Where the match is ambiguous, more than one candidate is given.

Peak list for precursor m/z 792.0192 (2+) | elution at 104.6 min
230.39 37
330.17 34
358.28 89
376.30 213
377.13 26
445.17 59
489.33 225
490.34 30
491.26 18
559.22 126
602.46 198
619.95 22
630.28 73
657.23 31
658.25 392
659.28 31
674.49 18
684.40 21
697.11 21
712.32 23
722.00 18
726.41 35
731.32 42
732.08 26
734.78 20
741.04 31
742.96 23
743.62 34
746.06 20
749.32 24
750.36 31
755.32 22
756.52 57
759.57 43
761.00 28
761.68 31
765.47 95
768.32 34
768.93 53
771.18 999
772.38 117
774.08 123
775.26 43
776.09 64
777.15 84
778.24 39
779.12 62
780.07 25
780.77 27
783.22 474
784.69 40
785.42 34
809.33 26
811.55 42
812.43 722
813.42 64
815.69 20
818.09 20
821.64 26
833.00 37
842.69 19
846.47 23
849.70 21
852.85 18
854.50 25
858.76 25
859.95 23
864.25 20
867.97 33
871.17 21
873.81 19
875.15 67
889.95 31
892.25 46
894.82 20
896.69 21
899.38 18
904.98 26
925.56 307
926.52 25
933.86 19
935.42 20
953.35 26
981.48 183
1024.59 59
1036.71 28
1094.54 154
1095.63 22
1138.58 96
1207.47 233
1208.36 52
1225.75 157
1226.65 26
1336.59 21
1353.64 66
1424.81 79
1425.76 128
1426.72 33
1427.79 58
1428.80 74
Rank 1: [+229.1629]-QSNVLPIIIK[+229.1629], 0.99
Elemental formula: C68[13C]8H133N15[15N]2O18 | Calculated mass: 1582.0224 Da | Error: +0.9 ppm | Explained intensity: 65% | Bond coverage: 8 of 9 | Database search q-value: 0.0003 | From protein: Translation initiation factor IF-2, mitochondrial (Mtif2, Q91YJ5) | Precursor neutral mass: 1582.024 Da | Order not fixed by the main ion series: P6-I7
Annotation:
330.17  a1
358.28  b1 or y1-H2O
376.30  y1
377.13  y1 isotope
445.17  b2
489.33  y2
490.34  y2 isotope
559.22  b3
602.46  y3
630.28  a4
658.25  b4
659.28  b4 isotope
771.18  b5
783.22  prec-H2O++
812.43  y5
813.42  y5 isotope
925.56  y6
926.52  y6 isotope
981.48  b7
1024.59  y7
1094.54  b8
1095.63  b8 isotope
1138.58  y8
1207.47  b9
1208.36  b9 isotope
1225.75  y9
1226.65  y9 isotope

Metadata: Organism(s): Mus musculus. Lysates acetone precipitated, reduced, alkylated, trypsin digested, TMT labelled and mixed, high pH reversed-phase fractionated into 24 concatenated fractions; nanoLC C18 on Orbitrap Fusion Lumos in SPS-MS3 mode. Digestion enzyme: trypsin. Fragmentation type: CID. The fragment scans are low resolution (about ±0.5 m/z).